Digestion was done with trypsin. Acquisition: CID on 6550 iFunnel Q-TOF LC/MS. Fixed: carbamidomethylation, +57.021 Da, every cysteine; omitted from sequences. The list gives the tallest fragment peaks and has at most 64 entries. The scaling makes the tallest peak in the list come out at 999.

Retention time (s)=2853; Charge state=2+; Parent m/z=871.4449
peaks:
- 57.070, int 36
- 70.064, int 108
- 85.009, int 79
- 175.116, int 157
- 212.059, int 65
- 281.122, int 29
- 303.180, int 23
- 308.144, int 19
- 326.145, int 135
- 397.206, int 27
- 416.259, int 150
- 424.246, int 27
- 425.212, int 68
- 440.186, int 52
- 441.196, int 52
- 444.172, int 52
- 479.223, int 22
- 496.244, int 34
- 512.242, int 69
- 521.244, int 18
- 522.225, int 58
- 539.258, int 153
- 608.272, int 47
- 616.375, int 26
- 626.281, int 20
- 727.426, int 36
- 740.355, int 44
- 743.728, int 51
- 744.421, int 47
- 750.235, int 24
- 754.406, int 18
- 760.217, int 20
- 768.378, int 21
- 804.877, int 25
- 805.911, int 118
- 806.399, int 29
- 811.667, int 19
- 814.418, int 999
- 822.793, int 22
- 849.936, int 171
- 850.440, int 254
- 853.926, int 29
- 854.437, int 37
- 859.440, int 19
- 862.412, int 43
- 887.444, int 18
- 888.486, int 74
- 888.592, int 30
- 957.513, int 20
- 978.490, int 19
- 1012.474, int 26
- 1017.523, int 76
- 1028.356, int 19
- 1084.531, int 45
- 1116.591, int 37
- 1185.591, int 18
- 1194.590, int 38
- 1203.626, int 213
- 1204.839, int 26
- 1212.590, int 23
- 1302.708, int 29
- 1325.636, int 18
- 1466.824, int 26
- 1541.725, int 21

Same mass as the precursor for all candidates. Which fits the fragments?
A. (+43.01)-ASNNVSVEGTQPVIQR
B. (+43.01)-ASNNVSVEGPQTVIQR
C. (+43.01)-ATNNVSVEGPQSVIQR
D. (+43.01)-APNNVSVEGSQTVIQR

Candidate D, (+43.01)-APNNVSVEGSQTVIQR.

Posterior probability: 90%
Annotated peaks: imm P (70.064); y1 (175.116); y2 (303.180); b3 (326.145); y3 (416.259); int(PNNV) (425.212); b4 (440.186); int(PNNVS) (512.242); b5-H2O (521.244); b5-NH3 (522.225); b5 (539.258); b6-H2O (608.272); y5 (616.375); b6 (626.281); y6 (744.421); y15-NH3(2+) (805.911); y15(2+) (814.418); y8 (888.486); y9 (1017.523); y10 (1116.591); y11 (1203.626); y12 (1302.708)